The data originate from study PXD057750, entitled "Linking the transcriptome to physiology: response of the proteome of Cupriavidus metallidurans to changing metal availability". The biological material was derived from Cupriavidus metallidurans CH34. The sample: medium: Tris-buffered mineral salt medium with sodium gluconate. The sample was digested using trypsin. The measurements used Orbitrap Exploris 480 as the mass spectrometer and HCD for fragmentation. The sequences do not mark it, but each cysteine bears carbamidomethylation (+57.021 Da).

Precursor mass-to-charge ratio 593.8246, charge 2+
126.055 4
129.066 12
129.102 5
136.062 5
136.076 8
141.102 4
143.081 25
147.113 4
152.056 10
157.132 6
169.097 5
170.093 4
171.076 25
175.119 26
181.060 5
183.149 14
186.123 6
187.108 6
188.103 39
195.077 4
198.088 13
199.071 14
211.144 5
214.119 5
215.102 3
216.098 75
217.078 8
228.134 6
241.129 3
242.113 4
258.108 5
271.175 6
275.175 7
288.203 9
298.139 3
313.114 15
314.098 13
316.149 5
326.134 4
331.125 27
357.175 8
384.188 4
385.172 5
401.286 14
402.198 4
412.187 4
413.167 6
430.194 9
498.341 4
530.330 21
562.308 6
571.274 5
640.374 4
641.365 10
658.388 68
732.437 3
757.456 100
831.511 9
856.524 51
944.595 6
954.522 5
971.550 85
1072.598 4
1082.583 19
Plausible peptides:
- NTDVVQEILR 0.99
Modified residues: none | Calculated monoisotopic mass: 1185.6354 Da | Error: -0.6 ppm | Explained intensity: 73% | Protein's organism: Cupriavidus metallidurans | Neutral mass: 1185.635 Da
Labelled peaks:
175.119: y1+
187.108: int(DV-CO)
188.103: a2+
198.088: b2-H2O+
199.071: b2-NH3+
215.102: int(DV)
216.098: b2+
228.134: int(VQ)
258.108: int(QE)
271.175: y2-NH3+
288.203: y2+
298.139: int(TDV-H2O)
313.114: b3-H2O+
314.098: b3-NH3+
316.149: int(TDV)
331.125: b3+
357.175: int(VQE)
401.286: y3+
402.198: a4+
412.187: b4-H2O+
413.167: b4-NH3+
430.194: b4+
530.330: y4+
640.374: y5-H2O+
641.365: y5-NH3+
658.388: y5+
757.456: y6+
856.524: y7+
954.522: y8-NH3+
971.550: y8+
1072.598: y9+